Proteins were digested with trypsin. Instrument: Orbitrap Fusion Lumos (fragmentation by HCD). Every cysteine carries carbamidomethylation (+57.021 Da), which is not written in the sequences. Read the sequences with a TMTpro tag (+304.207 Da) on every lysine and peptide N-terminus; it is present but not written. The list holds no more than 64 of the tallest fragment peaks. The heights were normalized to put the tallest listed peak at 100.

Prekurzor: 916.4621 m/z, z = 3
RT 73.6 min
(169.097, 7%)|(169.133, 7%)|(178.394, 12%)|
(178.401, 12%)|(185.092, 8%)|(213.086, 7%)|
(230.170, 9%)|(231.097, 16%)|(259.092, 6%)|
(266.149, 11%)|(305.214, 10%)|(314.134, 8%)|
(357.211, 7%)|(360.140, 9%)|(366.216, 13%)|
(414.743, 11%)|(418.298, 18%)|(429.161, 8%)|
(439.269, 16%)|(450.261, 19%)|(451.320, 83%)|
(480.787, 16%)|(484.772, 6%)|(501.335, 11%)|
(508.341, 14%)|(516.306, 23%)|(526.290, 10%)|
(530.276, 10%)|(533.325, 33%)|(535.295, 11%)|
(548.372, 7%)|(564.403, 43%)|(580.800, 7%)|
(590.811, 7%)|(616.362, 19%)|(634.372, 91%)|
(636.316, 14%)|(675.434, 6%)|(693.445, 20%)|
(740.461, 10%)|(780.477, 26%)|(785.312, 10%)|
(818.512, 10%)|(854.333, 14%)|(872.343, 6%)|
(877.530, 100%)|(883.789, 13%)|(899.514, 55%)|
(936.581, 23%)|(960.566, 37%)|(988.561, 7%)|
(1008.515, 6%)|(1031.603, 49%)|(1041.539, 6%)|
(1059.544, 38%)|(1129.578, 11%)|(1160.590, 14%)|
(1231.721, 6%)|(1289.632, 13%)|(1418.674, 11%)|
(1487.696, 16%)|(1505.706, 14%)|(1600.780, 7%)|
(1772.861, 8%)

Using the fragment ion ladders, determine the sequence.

The 3+ precursor at m/z 916.4621 corresponds to a neutral mass of 2746.364 Da.

Here is the y series, read from the C-terminus and starting from water plus a proton (19.018):
y1 451.320: +432.302 = K(+304.21)
y2 564.403: +113.083 = L/I
y3 693.445: +129.042 = E
y4 780.477: +87.032 = S
y5 877.530: +97.053 = P
y ion 1129.578: +252.048 = an unread stretch
Gap from the last y ion to MH+: 1617.79 = an unread stretch

b ions: N-terminus first, starting mass one proton (1.007):
b1 418.298: +417.291 = L/I with the terminal +304.21
b2 533.325: +115.027 = D
b3 634.372: +101.047 = T
b ion 899.514: +265.142 = an unread stretch
b ion 1059.544: +160.030 = C(+57.02)
b ion 1160.590: +101.046 = T
b ion 1289.632: +129.042 = E
b ion 1418.674: +129.042 = E
b ion 1505.706: +87.032 = S

From b 1505.706, y 1129.578 and the neutral mass: 113.10 = L/I

These steps get as far as LDT{265.142}CTEESL{252.048}PSELK, leaving the gaps open. Any L could be I.

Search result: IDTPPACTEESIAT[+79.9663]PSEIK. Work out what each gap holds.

265.142 = PPA (calculated 265.143)
252.048 = AT[+79.9663] (calculated 252.051)
Its calculated mass is 2746.363 Da, and the precursor gives 2746.364.

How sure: 99%
Peak assignments: 451.320 = y(1) | 564.403 = y(2) | 693.445 = y(3) | 780.477 = y(4) | 877.530 = y(5) | 439.269 = y(5)²⁺ | 1129.578 = y(7) | 418.298 = b(1) | 533.325 = b(2) | 634.372 = b(3) | 899.514 = b(6) | 1059.544 = b(7) | 1160.590 = b(8) | 1289.632 = b(9) | 1418.674 = b(10) | 1505.706 = b(11) | 675.434 = y(3)-H2O | 960.566 = y(6)-H3PO4 | 480.787 = y(6)-H3PO4²⁺ | 1031.603 = y(7)-H3PO4 | 516.306 = y(7)-H3PO4²⁺ | 1231.721 = y(9)-H3PO4 | 1008.515 = y(16)-H3PO4²⁺ | 616.362 = b(3)-H2O | 1041.539 = b(7)-H2O | 1487.696 = b(11)-H2O | 1600.780 = b(12)-H2O | 1772.861 = b(14)-H3PO4 | 169.097 = int. PA | 185.092 = int. PS | 213.086 = int. TE-H2O | 231.097 = int. TE | 259.092 = int. EE | 266.149 = int. PPA | 314.134 = int. DTP | 360.140 = int. TEE | 305.214 = whole tag